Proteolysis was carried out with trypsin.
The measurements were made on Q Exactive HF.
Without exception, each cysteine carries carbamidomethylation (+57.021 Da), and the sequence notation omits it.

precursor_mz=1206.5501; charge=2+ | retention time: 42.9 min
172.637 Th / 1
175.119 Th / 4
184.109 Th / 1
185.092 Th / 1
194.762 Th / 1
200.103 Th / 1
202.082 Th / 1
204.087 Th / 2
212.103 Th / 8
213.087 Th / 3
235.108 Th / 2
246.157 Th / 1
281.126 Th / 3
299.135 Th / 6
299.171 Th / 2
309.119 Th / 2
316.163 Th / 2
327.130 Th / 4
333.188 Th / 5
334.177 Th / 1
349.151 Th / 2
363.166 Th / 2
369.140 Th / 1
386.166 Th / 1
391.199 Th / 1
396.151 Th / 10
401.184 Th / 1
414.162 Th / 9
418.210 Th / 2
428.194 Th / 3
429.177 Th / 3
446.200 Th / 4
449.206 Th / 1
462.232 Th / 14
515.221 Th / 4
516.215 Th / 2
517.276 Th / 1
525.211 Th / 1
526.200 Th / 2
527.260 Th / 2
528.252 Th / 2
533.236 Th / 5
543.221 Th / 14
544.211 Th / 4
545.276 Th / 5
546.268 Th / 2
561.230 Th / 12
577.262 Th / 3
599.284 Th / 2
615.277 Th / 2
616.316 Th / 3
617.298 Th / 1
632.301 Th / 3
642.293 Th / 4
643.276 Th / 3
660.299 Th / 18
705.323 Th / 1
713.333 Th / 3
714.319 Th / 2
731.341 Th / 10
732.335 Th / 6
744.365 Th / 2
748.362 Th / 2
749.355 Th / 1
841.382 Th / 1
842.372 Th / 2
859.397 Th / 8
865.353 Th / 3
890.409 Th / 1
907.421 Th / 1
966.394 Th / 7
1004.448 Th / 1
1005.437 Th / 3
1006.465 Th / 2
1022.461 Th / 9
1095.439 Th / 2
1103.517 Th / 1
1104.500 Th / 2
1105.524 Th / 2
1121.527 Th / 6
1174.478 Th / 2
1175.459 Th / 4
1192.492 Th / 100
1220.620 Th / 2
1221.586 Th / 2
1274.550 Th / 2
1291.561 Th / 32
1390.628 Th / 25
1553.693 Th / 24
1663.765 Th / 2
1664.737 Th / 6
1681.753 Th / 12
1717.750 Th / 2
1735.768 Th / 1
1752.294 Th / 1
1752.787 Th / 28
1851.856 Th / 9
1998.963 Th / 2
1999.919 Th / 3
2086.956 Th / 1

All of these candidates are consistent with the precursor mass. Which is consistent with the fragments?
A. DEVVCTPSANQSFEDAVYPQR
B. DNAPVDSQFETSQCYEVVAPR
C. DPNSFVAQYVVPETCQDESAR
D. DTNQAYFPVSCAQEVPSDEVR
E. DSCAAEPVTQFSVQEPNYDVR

DPNSFVAQYVVPETCQDESAR, candidate C.

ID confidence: almost certain
Peak annotations:
175.119 y1
246.157 y2
333.188 y3
462.232 y4
577.262 y5
705.323 y6
865.353 y7
966.394 y8
1095.439 y9
1192.492 y10
1291.561 y11
1390.628 y12
1553.693 y13
1681.753 y14
841.382 y14(2+)
1752.787 y15
1851.856 y16
213.087 b2
327.130 b3
414.162 b4
561.230 b5
660.299 b6
731.341 b7
859.397 b8
1022.461 b9
1121.527 b10
316.163 y3-NH3
1174.478 y10-H2O
1175.459 y10-NH3
1664.737 y14-NH3
1735.768 y15-NH3
309.119 b3-H2O
396.151 b4-H2O
543.221 b5-H2O
642.293 b6-H2O
643.276 b6-NH3
713.333 b7-H2O
842.372 b8-NH3
1004.448 b9-H2O
1005.437 b9-NH3
1103.517 b10-H2O
1104.500 b10-NH3
185.092 a2
299.135 a3
386.166 a4
533.236 a5
632.301 a6
184.109 int(PN-CO)
200.103 int(AQ)
202.082 int(NS)
212.103 int(PN)
235.108 int(SF)
299.171 int(VAQ)
334.177 int(SFV)
349.151 int(NSF)
363.166 int(AQY)
391.199 int(QYV)
545.276 int(PNSFV)